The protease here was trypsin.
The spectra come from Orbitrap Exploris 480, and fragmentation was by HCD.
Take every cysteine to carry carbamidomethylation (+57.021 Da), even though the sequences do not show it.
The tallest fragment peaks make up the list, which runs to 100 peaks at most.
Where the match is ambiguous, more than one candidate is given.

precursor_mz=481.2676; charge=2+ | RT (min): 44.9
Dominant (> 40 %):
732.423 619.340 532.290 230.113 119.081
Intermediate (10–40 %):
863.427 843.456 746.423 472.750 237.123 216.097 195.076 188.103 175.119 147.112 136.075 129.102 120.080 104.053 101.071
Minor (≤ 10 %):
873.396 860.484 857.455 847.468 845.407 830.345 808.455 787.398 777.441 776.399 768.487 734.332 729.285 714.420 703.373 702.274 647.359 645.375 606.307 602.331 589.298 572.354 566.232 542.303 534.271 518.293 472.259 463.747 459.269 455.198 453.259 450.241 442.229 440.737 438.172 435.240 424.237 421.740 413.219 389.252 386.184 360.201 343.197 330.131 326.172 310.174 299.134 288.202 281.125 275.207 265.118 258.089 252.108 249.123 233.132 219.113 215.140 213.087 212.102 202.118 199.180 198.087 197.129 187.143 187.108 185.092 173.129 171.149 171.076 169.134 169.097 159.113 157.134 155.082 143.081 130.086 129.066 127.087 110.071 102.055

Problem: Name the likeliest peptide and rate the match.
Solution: TQITETLR, probability 0.99

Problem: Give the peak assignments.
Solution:
Q immonium 101.071
E immonium 102.055
y1 175.119
a2 202.118
b2-H2O 212.102
b2-NH3 213.087
b2 230.113
y2 288.202
y5++ 310.174
b3-NH3 326.172
b3 343.197
y3 389.252
y7-H2O++ 421.740
precursor-H2O++ 472.259
precursor-NH3++ 472.750
y4 518.293
y5 619.340
y6-H2O 714.420
y6 732.423
y7-NH3 843.456
y7 860.484

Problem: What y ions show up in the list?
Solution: y1, y2, y3, y4, y5, y6 and y7.